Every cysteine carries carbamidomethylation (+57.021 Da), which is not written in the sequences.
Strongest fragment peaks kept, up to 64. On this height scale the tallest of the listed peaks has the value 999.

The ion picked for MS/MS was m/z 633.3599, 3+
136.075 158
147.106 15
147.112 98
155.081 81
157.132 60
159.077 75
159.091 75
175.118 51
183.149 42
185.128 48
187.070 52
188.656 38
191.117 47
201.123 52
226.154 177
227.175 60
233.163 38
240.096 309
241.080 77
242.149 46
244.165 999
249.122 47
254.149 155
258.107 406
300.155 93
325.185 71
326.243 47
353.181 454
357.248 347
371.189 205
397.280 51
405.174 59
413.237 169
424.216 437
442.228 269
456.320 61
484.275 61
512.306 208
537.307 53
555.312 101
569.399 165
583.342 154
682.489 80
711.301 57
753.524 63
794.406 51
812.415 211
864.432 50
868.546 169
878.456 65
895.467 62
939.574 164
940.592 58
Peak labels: 147.11: y1; 157.13: internal-LA-CO; 159.08: internal-AD-CO; 185.13: internal-LA; 187.07: internal-AD; 226.15: y2-H2O; 227.18: internal-LL; 240.10: b2-H2O; 241.08: b2-NH3; 242.15: internal-QL; 244.17: y2; 258.11: b2; 300.16: internal-DAL; 326.24: internal-LLV; 353.18: b3-H2O; 357.25: y3; 371.19: b3; 397.28: internal-ALLV; 405.17: internal-QEF; 413.24: internal-DALL; 424.22: b4-H2O; 442.23: b4; 456.32: y4; 537.31: b5-H2O; 555.31: b5; 569.40: y5; 682.49: y6; 753.52: y7; 794.41: b7-H2O; 812.42: b7; 868.55: y8; 939.57: y9
Match: EQLAIQEFADALLVIPK
Confidence in the match: 99%
Competing matches: -
Formula: C88H144N20O26
Mass error: +1.0 ppm
Share of listed intensity explained: 78%
Source protein: T-complex protein 1 subunit alpha (PTTT1_LOCUS53439, A0A8J9X7J5)
Order not fixed by the main ion series: E1-Q2, Q6-E7

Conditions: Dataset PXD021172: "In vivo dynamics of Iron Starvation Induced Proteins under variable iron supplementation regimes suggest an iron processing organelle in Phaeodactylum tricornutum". The sample comes from Phaeodactylum tricornutum. Sample conditions: material: cells. For digestion, trypsin was used. Tandem mass spectra were obtained on Q Exactive Plus.